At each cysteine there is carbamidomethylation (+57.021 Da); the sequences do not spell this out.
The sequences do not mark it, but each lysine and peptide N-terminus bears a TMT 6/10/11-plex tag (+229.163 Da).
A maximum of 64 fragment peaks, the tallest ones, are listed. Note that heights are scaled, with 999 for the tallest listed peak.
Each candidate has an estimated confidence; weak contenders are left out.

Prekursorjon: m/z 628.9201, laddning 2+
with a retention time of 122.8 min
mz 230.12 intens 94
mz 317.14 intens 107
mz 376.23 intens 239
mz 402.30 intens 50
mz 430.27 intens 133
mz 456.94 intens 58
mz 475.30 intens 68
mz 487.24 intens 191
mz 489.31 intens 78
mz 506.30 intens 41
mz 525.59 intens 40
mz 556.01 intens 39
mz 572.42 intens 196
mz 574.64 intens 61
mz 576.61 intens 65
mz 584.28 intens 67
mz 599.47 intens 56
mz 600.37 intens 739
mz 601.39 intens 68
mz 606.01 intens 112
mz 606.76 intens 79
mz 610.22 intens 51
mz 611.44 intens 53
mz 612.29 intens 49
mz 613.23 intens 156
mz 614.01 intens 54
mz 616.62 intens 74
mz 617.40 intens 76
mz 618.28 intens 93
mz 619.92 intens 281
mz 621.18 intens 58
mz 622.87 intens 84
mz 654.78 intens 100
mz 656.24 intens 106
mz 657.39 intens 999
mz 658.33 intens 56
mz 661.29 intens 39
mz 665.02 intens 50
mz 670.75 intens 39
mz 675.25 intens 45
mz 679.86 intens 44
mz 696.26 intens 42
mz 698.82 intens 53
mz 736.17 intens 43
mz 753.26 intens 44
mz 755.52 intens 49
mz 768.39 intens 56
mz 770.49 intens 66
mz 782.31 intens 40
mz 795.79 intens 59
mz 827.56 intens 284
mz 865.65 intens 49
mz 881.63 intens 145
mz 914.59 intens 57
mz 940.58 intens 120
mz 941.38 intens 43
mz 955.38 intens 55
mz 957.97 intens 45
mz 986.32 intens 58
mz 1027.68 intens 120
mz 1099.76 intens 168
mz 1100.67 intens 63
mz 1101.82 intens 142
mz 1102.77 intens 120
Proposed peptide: SLGLPALK
Match confidence: very strong
Mods: only the fixed ones
Formula: C53[13C]8H107N11[15N]2O14
Calculated mass: 1255.8270 Da
Bonds covered: 6 of 7
From protein: ADP-ribosylation factor-like protein 1 (ARL1, P40616)
Taxon: Homo sapiens
Peptide ends: one end was not made by the enzyme
Order not shown by the fragments: P5-A6
Assigned peaks: y(1) at 376.23 | y(2) at 489.31 | y(4) at 657.39 | y(5) at 770.49 | y(6) at 827.56 | y(7) at 940.58 | b(1) at 317.14 | b(2) at 430.27 | b(3) at 487.24 | b(4) at 600.37 | b(6) at 768.39 | b(7) at 881.63 | a(2) at 402.30 | precursor-H2O++ at 619.92 | b(4) isotope at 601.39 | y(4) isotope at 658.33 | y(7) isotope at 941.38

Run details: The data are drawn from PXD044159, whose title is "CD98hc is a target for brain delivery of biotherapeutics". Organism: Homo sapiens. Proteins were cut into peptides with trypsin. MS/MS on Orbitrap Fusion, fragmentation by CID. Fragment masses are of low resolution, good to about 0.5 m/z.